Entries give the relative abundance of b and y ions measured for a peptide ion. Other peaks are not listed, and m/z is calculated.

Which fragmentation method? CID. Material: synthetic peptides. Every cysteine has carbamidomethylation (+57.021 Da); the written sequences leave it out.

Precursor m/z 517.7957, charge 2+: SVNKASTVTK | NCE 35
1. 424.7455 [1.000] (y8 2+)
2. 606.3457 [0.770] (y6)
3. 500.2827 [0.420] (b5)
4. 848.4836 [0.390] (y8)
5. 535.3086 [0.270] (y5)
6. 474.2797 [0.200] (y9 2+)
7. 734.4407 [0.200] (y7)
8. 248.1605 [0.140] (y2)
9. 888.4785 [0.140] (b9)
10. 787.4308 [0.130] (b8)
11. 187.1077 [0.110] (b2)
12. 429.2456 [0.090] (b4)
13. 448.2766 [0.080] (y4)
14. 301.1506 [0.070] (b3)
15. 587.3148 [0.070] (b6)
16. 444.7429 [0.060] (b9 2+)
17. 347.2289 [0.050] (y3)
18. 688.3624 [0.050] (b7)
19. 367.7240 [0.040] (y7 2+)
20. 394.2191 [0.030] (b8 2+)
21. 344.6848 [0.020] (b7 2+)
22. 147.1128 [0.010] (y1)
23. 294.1610 [0.010] (b6 2+)

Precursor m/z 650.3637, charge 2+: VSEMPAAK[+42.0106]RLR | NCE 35
1. 492.7922 [1.000] (y8 2+)
2. 427.2720 [0.200] (y7 2+)
3. 853.5366 [0.140] (y7)
4. 1125.6085 [0.090] (b10)
5. 600.8295 [0.080] (y10 2+)
6. 316.1503 [0.070] (b3)
7. 557.3135 [0.060] (y9 2+)
8. 1012.5244 [0.060] (b9)
9. 343.2270 [0.050] (y5 2+)
10. 447.1908 [0.040] (b4)
11. 614.4097 [0.040] (y4)
12. 288.2030 [0.030] (y2)
13. 756.4839 [0.030] (y6)
14. 428.7153 [0.020] (b8 2+)
15. 444.3041 [0.020] (y3)
16. 615.2807 [0.020] (b6)
17. 685.4468 [0.020] (y5)
18. 984.5771 [0.020] (y8)

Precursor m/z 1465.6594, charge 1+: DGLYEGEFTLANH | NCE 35
1. 1350.6324 [1.000] (y12)
2. 888.4210 [0.290] (y8)
3. 1196.5470 [0.240] (b11)
4. 702.3569 [0.170] (y6)
5. 1180.5270 [0.160] (y10)
6. 1125.5099 [0.150] (b10)
7. 1012.4258 [0.140] (b9)
8. 1017.4636 [0.110] (y9)
9. 1293.6110 [0.110] (y11)
10. 1310.5900 [0.100] (b12)
11. 555.2885 [0.090] (y5)
12. 911.3781 [0.080] (b8)
13. 831.3995 [0.070] (y7)
14. 764.3098 [0.060] (b7)
15. 454.2408 [0.050] (y4)
16. 578.2457 [0.020] (b5)

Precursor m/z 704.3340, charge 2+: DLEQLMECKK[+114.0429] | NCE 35
1. 646.8205 [1.000] (y9 2+)
2. 678.3239 [0.670] (y4)
3. 809.3644 [0.650] (y5)
4. 922.4485 [0.400] (y6)
5. 549.2814 [0.360] (y3)
6. 599.3035 [0.350] (b5)
7. 486.2195 [0.240] (b4)
8. 590.2784 [0.210] (y8 2+)
9. 261.1557 [0.160] (y1)
10. 859.3866 [0.150] (b7)
11. 1050.5071 [0.140] (y7)
12. 730.3440 [0.130] (b6)
13. 389.2507 [0.120] (y2)
14. 525.7571 [0.110] (y7 2+)
15. 1147.5122 [0.100] (b9)
16. 358.1609 [0.090] (b3)
17. 574.2598 [0.080] (b9 2+)
18. 229.1183 [0.070] (b2)
19. 461.7279 [0.060] (y6 2+)
20. 405.1859 [0.050] (y5 2+)
21. 1019.4172 [0.050] (b8)
22. 1179.5497 [0.020] (y8)

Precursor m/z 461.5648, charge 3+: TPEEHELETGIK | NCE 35
1. 641.3197 [1.000] (y11 2+)
2. 592.7933 [0.443] (y10 2+)
3. 418.2660 [0.148] (y4)
4. 362.1508 [0.131] (b6 2+)
5. 660.3926 [0.115] (y6)
6. 547.3086 [0.098] (y5)
7. 199.1077 [0.082] (b2)
8. 528.2720 [0.082] (y9 2+)
9. 594.2518 [0.066] (b5)
10. 789.4352 [0.066] (y7)
11. 297.6295 [0.049] (b5 2+)
12. 317.2183 [0.033] (y3)
13. 483.2142 [0.033] (b8 2+)
14. 723.2944 [0.033] (b6)
15. 147.1128 [0.016] (y1)
16. 562.2487 [0.016] (b10 2+)
17. 618.7908 [0.016] (b11 2+)

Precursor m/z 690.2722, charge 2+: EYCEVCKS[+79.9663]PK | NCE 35
1. 681.2549 [1.000] (b5)
2. 244.1656 [0.120] (y2)
3. 544.2192 [0.090] (y8 2+)
4. 625.7509 [0.060] (y9 2+)
5. 798.3580 [0.060] (y6)
6. 411.1639 [0.050] (y3)
7. 969.3805 [0.050] (b7)
8. 927.4006 [0.040] (y7)
9. 453.1439 [0.030] (b3)
10. 582.1865 [0.030] (b4)
11. 841.2855 [0.030] (b6)
12. 617.2194 [0.020] (b9 2+)
13. 699.2896 [0.020] (y5)
14. 1136.3788 [0.020] (b8)
15. 539.2589 [0.010] (y4)
16. 1087.4312 [0.010] (y8)